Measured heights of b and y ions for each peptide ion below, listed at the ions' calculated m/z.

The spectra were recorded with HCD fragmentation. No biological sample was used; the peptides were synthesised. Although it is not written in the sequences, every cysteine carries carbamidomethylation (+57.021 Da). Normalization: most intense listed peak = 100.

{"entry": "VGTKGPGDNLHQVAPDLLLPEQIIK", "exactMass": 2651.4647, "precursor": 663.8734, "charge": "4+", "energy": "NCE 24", "mzs": [147.113, 260.197, 364.221, 373.281, 420.763, 458.909, 477.305, 501.340, 529.602, 567.297, 602.807, 604.992, 630.382, 639.887, 642.686, 652.341, 687.860, 712.362, 727.435, 736.386, 737.411, 793.900, 798.432, 840.519, 850.442, 906.984, 939.489, 953.603, 963.526, 1076.548, 1076.573, 1374.712], "intensities": [2, 1, 28, 1, 10, 1, 1, 1, 2, 4, 1, 3, 2, 1, 1, 3, 13, 1, 100, 1, 1, 30, 1, 16, 73, 67, 1, 2, 11, 1, 1, 1], "assignment": ["y1", "y2", "y6^2", "y3", "y7^2", "b14^3", "y8^2", "y4", "b16^3", "b17^3", "b12^2", "b18^3", "y5", "y11^2", "b19^3", "b13^2", "b14^2", "b8", "y6", "b15^2", "y20^3", "b16^2", "b23^3", "y7", "b17^2", "b18^2", "b10", "y8", "b19^2", "b11", "b21^2", "b14"]}

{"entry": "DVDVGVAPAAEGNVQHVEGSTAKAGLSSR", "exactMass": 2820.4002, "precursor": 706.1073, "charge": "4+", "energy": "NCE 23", "mzs": [215.103, 330.130, 429.198, 486.219, 585.288, 656.325, 666.672, 722.701, 746.380, 779.403, 798.410, 831.433, 854.093, 869.776, 870.953, 899.464, 963.985, 999.504, 1035.022, 1083.549, 1119.067], "intensities": [16, 34, 6, 9, 7, 10, 3, 100, 62, 4, 28, 4, 3, 4, 3, 8, 6, 5, 6, 18, 7], "assignment": ["b2", "b3", "b4", "b5", "b6", "b7", "y20^3", "y22^3", "y23^3", "y24^3", "y25^3", "y26^3", "b27^3", "y27^3", "y17^2", "y18^2", "y19^2", "y20^2", "y21^2", "y22^2", "y23^2"]}

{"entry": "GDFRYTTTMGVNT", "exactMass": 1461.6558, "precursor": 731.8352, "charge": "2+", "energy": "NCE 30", "mzs": [120.066, 234.108, 333.177, 390.198, 471.719, 476.225, 521.239, 565.750, 615.285, 622.286, 639.289, 723.334, 740.336, 841.384, 942.432, 1073.472, 1130.494, 1229.562, 1343.605], "intensities": [19, 100, 4, 5, 4, 11, 4, 8, 6, 2, 6, 24, 16, 12, 30, 42, 97, 85, 3], "assignment": ["y1", "y2", "y3", "y4", "b8^2", "b4", "y5", "b10^2", "b11^2", "y6", "b5", "y7", "b6", "b7", "b8", "b9", "b10", "b11", "b12"]}

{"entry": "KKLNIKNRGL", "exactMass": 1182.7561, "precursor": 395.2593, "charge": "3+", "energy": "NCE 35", "mzs": [129.102, 132.102, 294.185, 407.748, 459.267, 464.290, 528.338, 587.362, 814.489, 927.573], "intensities": [100, 17, 13, 23, 56, 23, 61, 44, 32, 20], "assignment": ["b2^2", "y1", "y5^2", "y7^2", "y4", "y8^2", "y9^2", "y5", "y7", "y8"]}

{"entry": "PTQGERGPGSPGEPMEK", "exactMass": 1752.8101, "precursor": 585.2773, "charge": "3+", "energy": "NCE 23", "mzs": [147.113, 199.108, 276.155, 327.166, 335.169, 394.186, 412.206, 437.702, 484.233, 504.249, 621.301, 625.792, 674.318, 685.822, 690.313, 714.333, 739.838, 778.362, 787.365, 804.360, 828.886, 967.459], "intensities": [6, 30, 2, 8, 2, 15, 2, 1, 14, 15, 4, 23, 2, 2, 2, 51, 2, 100, 13, 9, 62, 8], "assignment": ["y1", "b2", "y2", "b3", "b6^2", "y7^2", "b8^2", "y8^2", "b10^2", "y4", "y12^2", "b13^2", "b14^2", "y13^2", "y6", "y14^2", "b15^2", "y15^2", "y7", "b16^2", "y16^2", "b10"]}